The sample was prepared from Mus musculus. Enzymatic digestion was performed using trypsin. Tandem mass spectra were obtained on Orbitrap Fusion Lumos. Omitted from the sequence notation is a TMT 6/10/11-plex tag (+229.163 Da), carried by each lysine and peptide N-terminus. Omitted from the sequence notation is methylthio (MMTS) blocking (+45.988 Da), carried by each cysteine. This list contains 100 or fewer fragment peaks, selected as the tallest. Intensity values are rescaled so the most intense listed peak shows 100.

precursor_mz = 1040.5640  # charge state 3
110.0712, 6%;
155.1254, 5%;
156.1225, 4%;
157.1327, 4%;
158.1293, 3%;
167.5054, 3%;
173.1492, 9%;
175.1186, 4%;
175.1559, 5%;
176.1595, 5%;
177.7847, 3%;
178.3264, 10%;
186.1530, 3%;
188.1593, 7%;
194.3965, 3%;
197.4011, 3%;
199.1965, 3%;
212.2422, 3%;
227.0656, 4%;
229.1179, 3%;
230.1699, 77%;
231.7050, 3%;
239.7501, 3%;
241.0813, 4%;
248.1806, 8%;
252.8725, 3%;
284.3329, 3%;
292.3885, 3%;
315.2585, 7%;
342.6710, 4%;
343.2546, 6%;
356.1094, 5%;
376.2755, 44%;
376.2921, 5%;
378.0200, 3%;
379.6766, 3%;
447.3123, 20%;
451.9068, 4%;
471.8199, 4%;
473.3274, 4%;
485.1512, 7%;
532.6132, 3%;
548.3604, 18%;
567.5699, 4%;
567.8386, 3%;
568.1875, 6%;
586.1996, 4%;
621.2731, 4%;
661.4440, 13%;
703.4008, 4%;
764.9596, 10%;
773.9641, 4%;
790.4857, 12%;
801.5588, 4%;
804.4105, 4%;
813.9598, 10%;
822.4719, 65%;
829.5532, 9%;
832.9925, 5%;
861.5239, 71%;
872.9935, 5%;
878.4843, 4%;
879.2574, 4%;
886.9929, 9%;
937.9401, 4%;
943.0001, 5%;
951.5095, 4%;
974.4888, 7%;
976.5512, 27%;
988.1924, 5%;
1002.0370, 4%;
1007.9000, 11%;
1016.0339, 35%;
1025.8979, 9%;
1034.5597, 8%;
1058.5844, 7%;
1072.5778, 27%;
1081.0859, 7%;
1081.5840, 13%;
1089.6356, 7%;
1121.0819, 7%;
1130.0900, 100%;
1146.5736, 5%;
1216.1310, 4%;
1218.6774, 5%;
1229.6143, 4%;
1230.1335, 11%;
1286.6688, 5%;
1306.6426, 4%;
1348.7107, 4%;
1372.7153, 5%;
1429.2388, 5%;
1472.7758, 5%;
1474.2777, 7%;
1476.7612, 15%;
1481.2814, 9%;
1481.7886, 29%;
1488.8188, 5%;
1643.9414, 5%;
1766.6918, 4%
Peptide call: IKELTERAEDEEEIN(deam)AELTAK (0.99)
Modified residues: deamidation on N15 | Molecular formula: C126[13C]12H230N29[15N]3O48 | Calculated mass: 3118.6854 Da | Precursor mass error: -4.9 ppm | Matched intensity: 66% | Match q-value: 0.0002 | Neutral mass: 3118.670 Da | Order not fixed by the main ion series: K2-E3, T5-E6, R7-E9
Marked peaks: 376.2755 (y1), 447.3123 (y2), 548.3604 (y3), 661.4440 (y4), 790.4857 (y5), 861.5239 (y6), 976.5512 (y7), 1089.6356 (y8), 1218.6774 (y9), 1476.7612 (y11), 974.4888 (y15++), 343.2546 (b1), 829.5532 (b3), 471.8199 (b4++), 764.9596 (b9++), 1643.9414 (b10), 822.4719 (b10++), 886.9929 (b11++), 951.5095 (b12++), 1016.0339 (b13++), 1072.5778 (b14++), 1130.0900 (b15++), 1230.1335 (b17++), 1286.6688 (b18++), 1372.7153 (b20++), 813.9598 (b10-NH3++), 878.4843 (b11-NH3++), 943.0001 (b12-NH3++), 1121.0819 (b15-H2O++), 315.2585 (a1), 801.5588 (a3), 1034.5597 (precursor-H2O+++), 229.1179 (internal IN(deam)), 230.1699 (intact tag)